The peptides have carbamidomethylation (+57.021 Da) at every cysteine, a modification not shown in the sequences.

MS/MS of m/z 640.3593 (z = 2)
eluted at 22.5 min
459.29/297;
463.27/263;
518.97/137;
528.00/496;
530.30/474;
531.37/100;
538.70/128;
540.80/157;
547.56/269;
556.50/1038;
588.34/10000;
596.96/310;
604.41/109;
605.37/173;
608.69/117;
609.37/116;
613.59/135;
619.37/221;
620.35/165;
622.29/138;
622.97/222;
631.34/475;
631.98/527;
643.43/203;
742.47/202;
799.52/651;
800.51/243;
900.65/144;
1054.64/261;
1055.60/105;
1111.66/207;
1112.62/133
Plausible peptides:
1) PAGPGTGVIAGGAVR - almost certain
Formula: C55H94N18O17; Calculated monoisotopic mass: 1278.7044 Da; Matched intensity: 29%; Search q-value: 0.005
Assignments: 459.29 y5, 463.27 b6-H2O, 528.00 y12++, 530.30 y6, 531.37 y6 iso1, 556.50 y13++, 619.37 b8-H2O, 631.34 prec-H2O++, 643.43 y7, 742.47 y8, 799.52 y9, 800.51 y9 iso1, 1054.64 y12, 1055.60 y12 iso1, 1111.66 y13, 1112.62 y13 iso1

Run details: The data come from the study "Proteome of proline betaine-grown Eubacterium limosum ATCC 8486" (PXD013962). Sampled organism(s): Eubacterium limosum. Conditions of this sample: strain: ATCC 8486; material: cells; medium: defined medium with 50 mM proline betaine; treatment: growth substrate proline betaine. The enzyme used for digestion was trypsin. Analysis was carried out on Orbitrap Fusion. Fragment masses are of low resolution, good to about 0.5 m/z.